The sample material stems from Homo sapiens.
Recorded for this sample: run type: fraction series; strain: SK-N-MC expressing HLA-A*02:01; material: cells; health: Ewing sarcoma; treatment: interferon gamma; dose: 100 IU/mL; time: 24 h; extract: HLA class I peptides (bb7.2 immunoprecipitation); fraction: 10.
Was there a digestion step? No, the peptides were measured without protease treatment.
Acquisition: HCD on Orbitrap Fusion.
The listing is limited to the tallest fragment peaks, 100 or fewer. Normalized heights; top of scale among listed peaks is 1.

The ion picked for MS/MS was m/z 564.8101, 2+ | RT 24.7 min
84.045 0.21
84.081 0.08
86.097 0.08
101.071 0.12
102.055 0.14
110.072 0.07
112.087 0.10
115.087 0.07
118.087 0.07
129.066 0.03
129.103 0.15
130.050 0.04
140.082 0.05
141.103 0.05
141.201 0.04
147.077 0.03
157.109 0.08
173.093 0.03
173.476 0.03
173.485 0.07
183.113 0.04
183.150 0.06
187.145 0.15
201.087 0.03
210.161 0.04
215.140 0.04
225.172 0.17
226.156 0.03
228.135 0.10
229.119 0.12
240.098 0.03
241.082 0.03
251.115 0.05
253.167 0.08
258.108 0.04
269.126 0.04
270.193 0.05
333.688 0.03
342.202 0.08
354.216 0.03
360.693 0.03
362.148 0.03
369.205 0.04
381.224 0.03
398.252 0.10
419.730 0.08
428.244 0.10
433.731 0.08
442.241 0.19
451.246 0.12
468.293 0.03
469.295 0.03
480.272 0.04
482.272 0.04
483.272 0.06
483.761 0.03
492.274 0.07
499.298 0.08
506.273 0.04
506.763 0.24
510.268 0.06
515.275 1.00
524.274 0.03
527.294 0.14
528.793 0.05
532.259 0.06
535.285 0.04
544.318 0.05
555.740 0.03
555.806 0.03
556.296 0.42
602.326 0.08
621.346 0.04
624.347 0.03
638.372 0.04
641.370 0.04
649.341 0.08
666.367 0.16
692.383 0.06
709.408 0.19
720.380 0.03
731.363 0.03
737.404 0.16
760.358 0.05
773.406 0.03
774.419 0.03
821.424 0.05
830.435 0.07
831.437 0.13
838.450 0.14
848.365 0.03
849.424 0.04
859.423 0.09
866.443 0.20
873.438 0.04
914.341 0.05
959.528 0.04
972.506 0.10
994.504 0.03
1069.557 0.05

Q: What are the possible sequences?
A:
1) RLQERAEQV (confident)

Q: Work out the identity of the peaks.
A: 118.087 [y1]; 602.326 [y5]; 731.363 [y6]; 859.423 [y7]; 972.506 [y8]; 270.193 [b2]; 398.252 [b3]; 527.294 [b4]; 342.202 [b5++]; 442.241 [b7++]; 506.273 [b8++]; 228.135 [y2-H2O]; 229.119 [y2-NH3]; 253.167 [b2-NH3]; 381.224 [b3-NH3]; 510.268 [b4-NH3]; 666.367 [b5-NH3]; 333.688 [b5-NH3++]; 737.404 [b6-NH3]; 369.205 [b6-NH3++]; 866.443 [b7-NH3]; 433.731 [b7-NH3++]; 994.504 [b8-NH3]; 499.298 [a4]; 555.806 [p-H2O++]; 556.296 [p-NH3++]; 84.045 [imm. E-H2O]; 86.097 [imm. L/I]; 101.071 [imm. Q]; 102.055 [imm. E]; 112.087 [imm. R-NH3]

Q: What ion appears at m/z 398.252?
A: Identity of m/z 398.252: b3 - the first 3 residues (RLQ), charge 1+.

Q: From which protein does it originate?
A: Interleukin-17 receptor C (IL17RC, Q8NAC3), residues 747 to 755.